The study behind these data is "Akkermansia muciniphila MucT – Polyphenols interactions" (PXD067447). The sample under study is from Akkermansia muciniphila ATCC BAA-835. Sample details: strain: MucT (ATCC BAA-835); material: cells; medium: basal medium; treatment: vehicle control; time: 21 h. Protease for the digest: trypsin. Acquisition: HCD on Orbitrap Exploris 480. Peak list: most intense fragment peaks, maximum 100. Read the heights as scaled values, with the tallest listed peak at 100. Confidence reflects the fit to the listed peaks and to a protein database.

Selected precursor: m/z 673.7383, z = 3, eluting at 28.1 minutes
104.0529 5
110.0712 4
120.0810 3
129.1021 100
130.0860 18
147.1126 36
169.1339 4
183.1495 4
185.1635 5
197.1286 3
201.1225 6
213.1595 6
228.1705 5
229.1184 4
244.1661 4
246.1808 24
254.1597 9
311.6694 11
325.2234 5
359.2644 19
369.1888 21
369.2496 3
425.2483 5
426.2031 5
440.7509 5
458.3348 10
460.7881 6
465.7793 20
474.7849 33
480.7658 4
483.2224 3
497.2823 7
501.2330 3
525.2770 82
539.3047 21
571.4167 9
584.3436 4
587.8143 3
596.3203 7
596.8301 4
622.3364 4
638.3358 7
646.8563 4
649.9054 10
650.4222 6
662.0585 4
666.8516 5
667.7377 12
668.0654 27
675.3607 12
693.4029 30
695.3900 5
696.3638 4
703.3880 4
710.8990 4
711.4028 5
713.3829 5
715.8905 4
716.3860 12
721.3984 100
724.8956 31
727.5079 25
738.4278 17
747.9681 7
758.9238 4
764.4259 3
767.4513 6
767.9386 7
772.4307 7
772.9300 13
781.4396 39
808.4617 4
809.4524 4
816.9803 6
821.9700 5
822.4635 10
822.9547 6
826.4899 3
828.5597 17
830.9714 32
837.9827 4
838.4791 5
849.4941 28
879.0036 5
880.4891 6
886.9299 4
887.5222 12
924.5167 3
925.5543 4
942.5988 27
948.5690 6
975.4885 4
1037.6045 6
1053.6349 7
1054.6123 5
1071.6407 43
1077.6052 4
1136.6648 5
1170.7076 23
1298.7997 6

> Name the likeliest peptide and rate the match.
1. RPDGVPVKVENTGVLVLVK: 99%

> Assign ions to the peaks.
y1-H2O at 129.1021 | y1-NH3 at 130.0860 | y1 at 147.1126 | internal VP-CO at 169.1339 | internal VL-CO at 185.1635 | internal VP at 197.1286 | internal VE-CO at 201.1225 | internal VL at 213.1595 | y2-H2O at 228.1705 | internal VE at 229.1184 | y2 at 246.1808 | b2 at 254.1597 | b6(2+) at 311.6694 | internal PVK at 325.2234 | y3 at 359.2644 | b3 at 369.1888 | internal GVLV at 369.2496 | b8(2+) at 425.2483 | y4 at 458.3348 | b9-H2O(2+) at 465.7793 | b9(2+) at 474.7849 | a5 at 497.2823 | b5 at 525.2770 | b10(2+) at 539.3047 | y5 at 571.4167 | b11-NH3(2+) at 587.8143 | b11(2+) at 596.3203 | b6 at 622.3364 | b12-NH3(2+) at 638.3358 | b12(2+) at 646.8563 | y12(2+) at 649.9054 | b13-NH3(2+) at 666.8516 | prec-H2O(3+) at 667.7377 | prec-NH3(3+) at 668.0654 | b13(2+) at 675.3607 | a7 at 693.4029 | b7-H2O at 703.3880 | b14-H2O(2+) at 715.8905 | b14-NH3(2+) at 716.3860 | b7 at 721.3984 | b14(2+) at 724.8956 | y7 at 727.5079 | y14(2+) at 747.9681 | b15-H2O(2+) at 772.4307 | b15-NH3(2+) at 772.9300 | b15(2+) at 781.4396 | b16-H2O(2+) at 821.9700 | b16-NH3(2+) at 822.4635 | y8 at 828.5597 | b16(2+) at 830.9714 | b8 at 849.4941 | b17-NH3(2+) at 879.0036 | b17(2+) at 887.5222 | y9 at 942.5988 | b9 at 948.5690 | y10-H2O at 1053.6349 | y10-NH3 at 1054.6123 | y10 at 1071.6407 | b10 at 1077.6052 | y11 at 1170.7076 | y12 at 1298.7997

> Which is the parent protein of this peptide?
DUF302 domain-containing protein (Amuc_1196, B2URD6), residues 124 to 142.

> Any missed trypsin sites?
Missed cleavages: 1; C-terminal to K8.